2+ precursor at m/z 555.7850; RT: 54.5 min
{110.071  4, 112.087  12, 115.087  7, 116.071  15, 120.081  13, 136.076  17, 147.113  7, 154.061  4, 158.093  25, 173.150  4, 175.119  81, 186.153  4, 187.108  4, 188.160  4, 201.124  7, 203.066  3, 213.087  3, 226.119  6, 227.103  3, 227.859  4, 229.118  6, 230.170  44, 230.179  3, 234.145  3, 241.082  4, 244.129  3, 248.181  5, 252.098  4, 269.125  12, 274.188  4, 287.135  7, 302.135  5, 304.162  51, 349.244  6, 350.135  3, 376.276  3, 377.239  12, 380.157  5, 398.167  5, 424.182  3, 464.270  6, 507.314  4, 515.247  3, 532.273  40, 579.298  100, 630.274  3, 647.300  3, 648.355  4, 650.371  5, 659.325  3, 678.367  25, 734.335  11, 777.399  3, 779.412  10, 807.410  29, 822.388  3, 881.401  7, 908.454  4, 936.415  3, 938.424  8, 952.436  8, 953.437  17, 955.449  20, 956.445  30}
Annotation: imm(R-NH3) (112.09), imm(F) (120.08), y1-NH3 (158.09), y1 (175.12), int VE-CO (201.12), int SD (203.07), int VE (229.12), cleaved tag (230.17), y2-NH3 (287.14), int SDV (302.14), y2 (304.16), a1 (349.24), b1 (377.24), b2 (464.27), y4-NH3 (515.25), y4 (532.27), b3 (579.30), y5-NH3 (630.27), y5 (647.30), a4 (650.37), b4 (678.37), y6 (734.34), a5 (779.41), b5 (807.41)
Peptide: [TMT6plex]-FSDVEER, 99%
Modified residues: a TMT 6/10/11-plex tag on the N-terminus | Monoisotopic mass: 1109.5556 Da | Error: -0.1 ppm | Protein match: Zinc finger Ran-binding domain-containing protein 2 (Dmel\CG3732, Q9W230) | Residues: 128-134 | Organism: Drosophila melanogaster | Precursor neutral mass: 1109.555 Da | Order not shown by the fragments: none

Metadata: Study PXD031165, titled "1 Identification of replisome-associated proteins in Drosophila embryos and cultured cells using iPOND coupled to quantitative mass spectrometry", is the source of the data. Sample species: Drosophila melanogaster. Sample details: extract: iPOND streptavidin pull-down of EdU-labelled nascent chromatin; multiplexed conditions: EdU pulse and thymidine chase replicates. Digest: trypsin. Frag. method: HCD.